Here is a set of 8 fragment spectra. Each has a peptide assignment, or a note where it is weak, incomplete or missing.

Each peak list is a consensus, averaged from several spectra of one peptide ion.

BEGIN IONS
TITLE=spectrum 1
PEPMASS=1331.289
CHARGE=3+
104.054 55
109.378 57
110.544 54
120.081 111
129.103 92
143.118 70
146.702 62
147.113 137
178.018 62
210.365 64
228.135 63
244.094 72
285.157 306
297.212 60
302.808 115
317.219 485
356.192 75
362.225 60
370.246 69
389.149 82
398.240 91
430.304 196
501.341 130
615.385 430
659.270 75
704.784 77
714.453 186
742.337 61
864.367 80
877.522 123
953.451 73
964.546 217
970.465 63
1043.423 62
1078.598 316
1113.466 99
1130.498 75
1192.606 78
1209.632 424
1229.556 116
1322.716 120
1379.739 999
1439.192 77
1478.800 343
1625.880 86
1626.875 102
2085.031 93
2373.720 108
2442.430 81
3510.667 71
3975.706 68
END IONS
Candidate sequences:
1. GINLQSGN(deam)DAC(cam)VAMADFAAGSQ(deam)DAFVGLMNSYVNALGLK, 0.65
2. GIN(deam)LQSGN(deam)DAC(cam)VAMADFAAGSQDAFVGLMNSYVNALGLK, 0.20
Source protein: D-alanyl-D-alanine carboxypeptidase DacA (dacA, P0AEB2)
Annotation (best match): 1379.739 -> y13, 317.219 -> y3, 615.385 -> y6, 1209.632 -> y11, 1478.800 -> y14, 1078.598 -> y10, 285.157 -> b3, 964.546 -> y9, 430.304 -> y4, 714.453 -> y7, 147.113 -> y1, 501.341 -> y5, 877.522 -> y8, 1322.716 -> y12, 120.081 -> imm F, 1626.875 -> y15 isotope, 1113.466 -> b11-H2O, 2085.031 -> y20, 129.103 -> y1-H2O, 398.240 -> b4, 1625.880 -> y15, 389.149 -> internal AMAD, 1192.606 -> y11-NH3, 356.192 -> internal NLQ, 143.118 -> a2, 370.246 -> a4, 228.135 -> internal IN, 104.054 -> imm M

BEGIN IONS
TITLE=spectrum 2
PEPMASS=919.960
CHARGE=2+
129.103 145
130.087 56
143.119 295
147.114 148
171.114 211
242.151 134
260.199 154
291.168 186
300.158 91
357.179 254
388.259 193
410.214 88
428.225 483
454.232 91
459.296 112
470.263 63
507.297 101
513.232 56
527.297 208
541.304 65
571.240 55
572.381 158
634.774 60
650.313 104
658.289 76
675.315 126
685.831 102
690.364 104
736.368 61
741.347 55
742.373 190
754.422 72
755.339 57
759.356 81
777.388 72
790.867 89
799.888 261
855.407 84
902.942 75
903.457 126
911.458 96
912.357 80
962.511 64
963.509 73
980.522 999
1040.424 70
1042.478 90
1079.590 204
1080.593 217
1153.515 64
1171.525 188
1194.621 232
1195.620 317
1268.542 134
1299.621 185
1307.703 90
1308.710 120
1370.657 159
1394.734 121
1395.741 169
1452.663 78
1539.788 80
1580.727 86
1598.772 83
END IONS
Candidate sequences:
1. GIEGSSLDVPEN(deam)IVHSGK, 0.99
Modified residues: deamidation on N12
Source protein: Nucleotide-binding protein YajQ (yajQ, P0A8E7)
Annotation: 428.225 -> y4, 143.119 -> a2, 357.179 -> b4, 171.114 -> b2, 527.297 -> y5, 291.168 -> y3, 147.114 -> y1, 129.103 -> y1-H2O, 911.458 -> parent-NH3++, 300.158 -> b3, 410.214 -> y4-H2O, 759.356 -> b8, 1539.788 -> y15, 513.232 -> b6-H2O, 130.087 -> y1-NH3, 741.347 -> b8-H2O

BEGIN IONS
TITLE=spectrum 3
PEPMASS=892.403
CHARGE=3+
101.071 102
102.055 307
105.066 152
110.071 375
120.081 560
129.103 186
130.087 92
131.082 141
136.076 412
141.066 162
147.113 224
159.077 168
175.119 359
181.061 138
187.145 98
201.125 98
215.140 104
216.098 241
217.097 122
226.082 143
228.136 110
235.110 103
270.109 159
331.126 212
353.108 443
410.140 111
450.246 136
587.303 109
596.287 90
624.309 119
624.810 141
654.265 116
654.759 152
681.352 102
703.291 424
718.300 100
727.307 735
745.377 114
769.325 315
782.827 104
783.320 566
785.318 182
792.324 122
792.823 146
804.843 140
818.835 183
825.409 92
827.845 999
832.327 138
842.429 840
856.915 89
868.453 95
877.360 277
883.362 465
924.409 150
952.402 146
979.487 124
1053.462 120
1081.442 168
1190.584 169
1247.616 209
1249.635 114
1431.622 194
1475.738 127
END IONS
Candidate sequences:
1. GTENEDFM(ox)FLN(deam)LGPNHPSAHGAFR, 0.75
2. GTENEDFM(ox)FLNLGPN(deam)HPSAHGAFR, 0.05
3. GTEN(deam)EDFM(ox)FLNLGPNHPSAHGAFR, 0.05
Source protein: NADH-quinone oxidoreductase subunit C/D (nuoC, P33599)
Annotation (best match): 842.429 -> y8, 120.081 -> imm F, 110.071 -> imm H, 175.119 -> y1, 102.055 -> imm E, 1247.616 -> y12, 1190.584 -> y11, 159.077 -> b2, 141.066 -> b2-H2O, 270.109 -> b3-H2O, 131.082 -> a2, 624.810 -> y12++ isotope, 450.246 -> y4, 1475.738 -> y14, 979.487 -> y9, 624.309 -> y12++, 745.377 -> y7, 410.140 -> internal DFM(ox), 587.303 -> y5, 825.409 -> y8-NH3

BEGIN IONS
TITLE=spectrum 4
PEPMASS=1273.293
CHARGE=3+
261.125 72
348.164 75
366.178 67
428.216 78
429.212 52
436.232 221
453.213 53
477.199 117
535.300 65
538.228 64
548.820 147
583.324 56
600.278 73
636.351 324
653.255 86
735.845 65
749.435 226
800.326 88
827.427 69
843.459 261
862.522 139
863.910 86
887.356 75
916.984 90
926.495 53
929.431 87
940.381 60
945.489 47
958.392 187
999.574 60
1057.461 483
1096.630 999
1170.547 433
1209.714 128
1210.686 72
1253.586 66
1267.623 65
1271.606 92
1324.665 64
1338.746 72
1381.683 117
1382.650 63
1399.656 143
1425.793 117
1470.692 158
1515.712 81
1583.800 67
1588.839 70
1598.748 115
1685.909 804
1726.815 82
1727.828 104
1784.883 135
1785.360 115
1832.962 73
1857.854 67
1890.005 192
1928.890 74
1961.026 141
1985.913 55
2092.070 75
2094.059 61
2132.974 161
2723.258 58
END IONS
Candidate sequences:
1. HLDGDDFSAVITQAQQMAGFPYSEIPHLITVGFGR, 0.99
Modified residues: none
Source protein: Hydroxylamine reductase (hcp, P75825)
Annotation: 1096.630 -> y10, 1685.909 -> y15, 1057.461 -> b10, 1170.547 -> b11, 636.351 -> y6, 843.459 -> y15++, 749.435 -> y7, 436.232 -> y4, 1890.005 -> y17, 958.392 -> b9, 2132.974 -> b20, 1470.692 -> b14, 548.820 -> y10++, 1399.656 -> b13, 1961.026 -> y18, 862.522 -> y8, 1784.883 -> b33-H2O++, 1209.714 -> y11, 1425.793 -> y13, 477.199 -> internal PYSE, 1598.748 -> b15, 1785.360 -> b33-NH3++, 1727.828 -> b16 isotope, 1271.606 -> b12, 916.984 -> y16++, 800.326 -> b7, 929.431 -> b17++, 653.255 -> b6, 863.910 -> b16++, 1726.815 -> b16, 887.356 -> b8, 2092.070 -> y19, 348.164 -> b3-H2O, 1928.890 -> b18, 1832.962 -> y16, 261.125 -> internal PY, 1338.746 -> y12, 1588.839 -> y14, 1857.854 -> b17, 366.178 -> b3, 1253.586 -> b12-H2O, 1267.623 -> parent-NH3+++, 535.300 -> y5, 735.845 -> b14++, 538.228 -> b5, 1324.665 -> y24++, 940.381 -> b9-H2O, 999.574 -> y9, 1985.913 -> b19, 429.212 -> internal TQAQ

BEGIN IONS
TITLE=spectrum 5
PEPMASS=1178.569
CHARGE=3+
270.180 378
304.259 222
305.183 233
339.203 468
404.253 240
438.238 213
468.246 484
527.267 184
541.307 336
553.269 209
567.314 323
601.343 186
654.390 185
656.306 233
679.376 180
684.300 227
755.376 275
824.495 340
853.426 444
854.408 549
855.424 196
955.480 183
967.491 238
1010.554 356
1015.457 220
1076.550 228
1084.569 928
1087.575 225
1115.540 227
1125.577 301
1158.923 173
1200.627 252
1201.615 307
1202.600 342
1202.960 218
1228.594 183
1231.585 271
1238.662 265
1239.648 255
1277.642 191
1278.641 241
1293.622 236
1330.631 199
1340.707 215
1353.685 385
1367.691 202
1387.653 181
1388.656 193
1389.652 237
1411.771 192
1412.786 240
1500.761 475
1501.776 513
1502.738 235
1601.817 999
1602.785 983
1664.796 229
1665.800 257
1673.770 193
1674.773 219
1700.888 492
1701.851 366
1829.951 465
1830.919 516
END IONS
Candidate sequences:
1. GVIIQSGNDAC(cam)IALADYVAGSQESFIGLMN(deam)GYAK, 0.90
Modified residues: carbamidomethylation on C11 and deamidation on N30
Source protein: D-alanyl-D-alanine carboxypeptidase DacC (dacC, P08506)
Annotation: 854.408 -> y8, 270.180 -> b3, 1202.600 -> y11 isotope, 1201.615 -> y11, 967.491 -> y9, 684.300 -> y6, 1115.540 -> b11, 1674.773 -> y16 isotope, 438.238 -> y4, 553.269 -> y5, 1330.631 -> y12, 855.424 -> y8 isotope, 1673.770 -> y16, 955.480 -> b10, 1228.594 -> b12

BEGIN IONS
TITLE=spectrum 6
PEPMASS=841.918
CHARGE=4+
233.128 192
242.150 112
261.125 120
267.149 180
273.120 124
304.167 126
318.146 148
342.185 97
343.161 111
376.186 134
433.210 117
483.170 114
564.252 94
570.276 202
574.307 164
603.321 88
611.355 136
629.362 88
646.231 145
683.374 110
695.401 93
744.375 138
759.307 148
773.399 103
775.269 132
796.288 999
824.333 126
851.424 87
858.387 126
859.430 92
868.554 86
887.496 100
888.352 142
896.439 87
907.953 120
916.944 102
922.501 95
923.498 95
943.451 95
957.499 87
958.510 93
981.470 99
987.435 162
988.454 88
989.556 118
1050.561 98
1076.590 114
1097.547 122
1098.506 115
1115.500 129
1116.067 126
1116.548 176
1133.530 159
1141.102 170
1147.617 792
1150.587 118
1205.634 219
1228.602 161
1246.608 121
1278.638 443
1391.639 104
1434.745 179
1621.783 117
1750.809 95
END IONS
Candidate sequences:
1. GVNDNAQTLANLSN(deam)ALFDAGVMPYYLHVLDK, 0.40
2. GVNDN(deam)AQTLANLSNALFDAGVMPYYLHVLDK, 0.20
3. GVN(deam)DNAQTLANLSNALFDAGVMPYYLHVLDK, 0.15
4. GVNDNAQTLAN(deam)LSNALFDAGVMPYYLHVLDK, 0.10
Annotation (best match): 1147.617 -> y9, 1278.638 -> y10, 1434.745 -> y12, 574.307 -> y9++, 744.375 -> y13-H2O++, 611.355 -> y5, 376.186 -> internal LFD, 1098.506 -> b11, 242.150 -> y6+++, 343.161 -> internal DAGV, 773.399 -> internal PYYLHV, 887.496 -> y7, 1050.561 -> y8

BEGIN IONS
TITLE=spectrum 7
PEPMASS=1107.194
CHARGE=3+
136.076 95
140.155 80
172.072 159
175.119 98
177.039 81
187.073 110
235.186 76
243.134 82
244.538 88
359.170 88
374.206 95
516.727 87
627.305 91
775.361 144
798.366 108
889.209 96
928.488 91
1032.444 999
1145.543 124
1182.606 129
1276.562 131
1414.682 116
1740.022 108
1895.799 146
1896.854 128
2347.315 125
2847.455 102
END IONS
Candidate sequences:
1. GNADFAIATEALHLYEDLVMLPC(cam)YHWNR, 0.90
Modified residues: carbamidomethylation on C23
Source protein: HTH-type transcriptional regulator CysB (cysB, P0A9F3)
Annotation: 1032.444 -> y7, 172.072 -> b2, 775.361 -> y5, 1276.562 -> y9, 1145.543 -> y8, 187.073 -> internal AD, 175.119 -> y1, 136.076 -> imm Y, 516.727 -> y7++

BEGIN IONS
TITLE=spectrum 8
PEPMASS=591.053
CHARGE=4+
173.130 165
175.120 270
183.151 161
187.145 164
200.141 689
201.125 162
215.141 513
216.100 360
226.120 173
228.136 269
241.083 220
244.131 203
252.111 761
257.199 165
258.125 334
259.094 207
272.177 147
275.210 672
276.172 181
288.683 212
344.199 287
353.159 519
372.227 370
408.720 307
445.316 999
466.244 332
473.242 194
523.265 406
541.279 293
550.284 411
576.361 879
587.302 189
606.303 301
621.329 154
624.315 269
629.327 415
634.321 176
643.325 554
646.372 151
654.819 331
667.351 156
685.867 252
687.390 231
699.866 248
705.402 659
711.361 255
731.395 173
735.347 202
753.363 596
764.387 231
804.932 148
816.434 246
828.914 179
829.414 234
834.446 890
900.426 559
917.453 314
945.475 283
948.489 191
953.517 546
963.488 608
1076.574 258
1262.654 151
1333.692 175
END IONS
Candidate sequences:
1. HNTLGTEFKAWLEEEMGIKK, 0.99
Modified residues: none
Source protein: UTP--glucose-1-phosphate uridylyltransferase (galU, P0AEP3)
Annotation: 445.316 -> y4, 834.446 -> y7, 576.361 -> y5, 252.111 -> b2, 200.141 -> internal KA, 275.210 -> y2, 705.402 -> y6, 963.488 -> y8, 753.363 -> b7, 900.426 -> b8, 643.325 -> b11++, 353.159 -> b3, 215.141 -> internal TL, 550.284 -> b10++, 523.265 -> b5, 216.100 -> internal NT, 258.125 -> internal AW, 466.244 -> b4, 408.720 -> y7-H2O++, 606.303 -> b6-H2O, 541.279 -> b10-H2O++, 344.199 -> y6-H2O++, 945.475 -> y8-H2O, 624.315 -> b6, 1076.574 -> y9, 699.866 -> b12++, 816.434 -> y7-H2O, 829.414 -> b14++ isotope, 764.387 -> b13++, 687.390 -> y6-H2O, 241.083 -> internal EE-H2O, 288.683 -> y5++, 259.094 -> internal EE, 735.347 -> b7-H2O, 473.242 -> y8-H2O++, 948.489 -> y16++, 276.172 -> internal FK, 828.914 -> b14++, 634.321 -> b11-H2O++, 1333.692 -> y11, 731.395 -> y12++, 257.199 -> y2-H2O, 187.145 -> internal TL-CO, 667.351 -> y11++, 1262.654 -> y10, 804.932 -> y13++

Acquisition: The sample material stems from Escherichia coli. The fragmentation method was HCD.